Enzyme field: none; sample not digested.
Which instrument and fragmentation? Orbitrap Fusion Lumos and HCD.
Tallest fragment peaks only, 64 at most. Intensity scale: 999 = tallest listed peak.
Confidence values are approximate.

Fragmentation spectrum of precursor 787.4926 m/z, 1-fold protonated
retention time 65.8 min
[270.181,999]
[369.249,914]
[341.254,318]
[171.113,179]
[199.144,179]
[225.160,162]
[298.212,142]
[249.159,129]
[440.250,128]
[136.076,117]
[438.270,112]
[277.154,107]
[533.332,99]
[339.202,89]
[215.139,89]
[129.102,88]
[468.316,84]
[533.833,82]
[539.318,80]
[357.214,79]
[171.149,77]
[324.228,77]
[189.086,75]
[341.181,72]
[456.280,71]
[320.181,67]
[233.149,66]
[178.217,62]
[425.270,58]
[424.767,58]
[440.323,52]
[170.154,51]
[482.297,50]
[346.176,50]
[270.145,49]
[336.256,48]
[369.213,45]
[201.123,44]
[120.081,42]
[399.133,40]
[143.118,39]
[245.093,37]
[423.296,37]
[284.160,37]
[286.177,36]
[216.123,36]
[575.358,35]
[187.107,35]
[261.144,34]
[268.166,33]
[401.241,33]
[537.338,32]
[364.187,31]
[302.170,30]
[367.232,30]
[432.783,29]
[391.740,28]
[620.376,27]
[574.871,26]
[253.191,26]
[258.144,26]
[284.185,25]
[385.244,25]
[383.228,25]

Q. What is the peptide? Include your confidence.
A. VAVVVSTI, 98%

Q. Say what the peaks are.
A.
143.12	a2
171.11	b2
215.14	y2-H2O
233.15	y2
268.17	int VVS-H2O
270.18	b3
286.18	int VVS
298.21	int VVV
302.17	y3-H2O
320.18	y3
341.25	a4
369.25	b4
385.24	int VVVS
401.24	y4-H2O
440.32	a5
468.32	b5
537.34	b6-H2O

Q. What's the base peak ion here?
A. The peak at m/z 270.181 belongs to b3, i.e. the first 3 residues (VAV), charge 1+.

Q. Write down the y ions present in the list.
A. y2 and y3.

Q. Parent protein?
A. Metal transporter CNNM2 (CNNM2, Q9H8M5), residues 343 to 350.